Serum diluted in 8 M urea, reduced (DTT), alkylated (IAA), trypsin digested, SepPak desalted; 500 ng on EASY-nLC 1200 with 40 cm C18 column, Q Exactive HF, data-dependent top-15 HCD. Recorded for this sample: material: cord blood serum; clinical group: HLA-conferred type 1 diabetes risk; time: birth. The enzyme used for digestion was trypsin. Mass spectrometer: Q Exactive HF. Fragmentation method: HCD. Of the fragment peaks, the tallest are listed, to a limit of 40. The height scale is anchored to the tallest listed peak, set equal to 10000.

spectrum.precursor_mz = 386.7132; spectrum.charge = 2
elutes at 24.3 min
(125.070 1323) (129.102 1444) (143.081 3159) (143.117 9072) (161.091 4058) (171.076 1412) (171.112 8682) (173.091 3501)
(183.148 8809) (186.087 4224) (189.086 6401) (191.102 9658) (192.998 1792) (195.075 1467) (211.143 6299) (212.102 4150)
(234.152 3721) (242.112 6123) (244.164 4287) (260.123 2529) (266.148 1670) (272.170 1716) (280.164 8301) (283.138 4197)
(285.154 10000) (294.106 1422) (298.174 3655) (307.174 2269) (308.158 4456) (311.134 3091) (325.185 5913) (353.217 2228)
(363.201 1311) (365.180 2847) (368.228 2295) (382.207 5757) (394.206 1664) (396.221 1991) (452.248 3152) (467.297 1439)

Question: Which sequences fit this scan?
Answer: VANPLSTA
P(correct): 95%

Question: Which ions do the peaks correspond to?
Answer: 143.12 is a2 | 171.11 is b2 | 173.09 is y2-H2O | 191.10 is y2 | 260.12 is y3-H2O | 280.16 is int PLS-H2O | 283.14 is int ANP | 285.15 is b3 | 298.17 is int PLS | 325.19 is int NPL | 365.18 is b4-NH3 | 382.21 is b4 | 396.22 is int ANPL

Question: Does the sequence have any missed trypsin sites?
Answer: No missed sites.

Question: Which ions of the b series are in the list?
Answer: b2, b3 and b4.

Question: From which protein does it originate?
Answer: Angiotensinogen (AGT, P01019), residues 469 to 476.